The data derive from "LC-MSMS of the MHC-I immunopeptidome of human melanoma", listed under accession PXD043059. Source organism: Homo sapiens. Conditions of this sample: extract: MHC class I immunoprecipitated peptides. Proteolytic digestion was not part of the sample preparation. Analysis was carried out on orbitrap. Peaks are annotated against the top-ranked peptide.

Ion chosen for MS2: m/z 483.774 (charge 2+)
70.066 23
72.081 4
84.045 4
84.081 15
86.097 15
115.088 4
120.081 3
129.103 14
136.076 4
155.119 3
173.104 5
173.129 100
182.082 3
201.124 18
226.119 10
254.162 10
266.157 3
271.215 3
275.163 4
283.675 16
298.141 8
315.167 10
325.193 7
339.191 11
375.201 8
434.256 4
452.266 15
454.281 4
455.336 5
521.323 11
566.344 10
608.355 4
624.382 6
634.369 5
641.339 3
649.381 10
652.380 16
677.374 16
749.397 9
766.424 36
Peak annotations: [(70.066, "imm(P)"), (84.045, "imm(Q-NH3)"), (86.097, "imm(L/I)"), (173.129, "a2"), (201.124, "b2"), (226.119, "int(PQ)"), (254.162, "int(PR)"), (298.141, "y3-NH3"), (315.167, "y3"), (375.201, "y7-NH3(2+)"), (452.266, "int(PRPT)"), (454.281, "b4"), (624.382, "a6"), (634.369, "b6-H2O"), (652.380, "b6"), (677.374, "int(PRPTPQ)"), (749.397, "y7-NH3"), (766.424, "y7")]
Possible peptides: {"SLPRPTPQA": 0.90}
Modifications: none
Chemical formula: C42H71N13O13
Theoretical neutral mass: 965.5294 Da
Matched intensity: 68%
Cleavages seen: 3 of 8
Protein: Disabled homolog 2 (DAB2, P98082)
Residues: 264-272
Observed mass: 965.533 Da
Order not shown by the fragments: S1-L2, P3-R4, P5-T6, P7-A9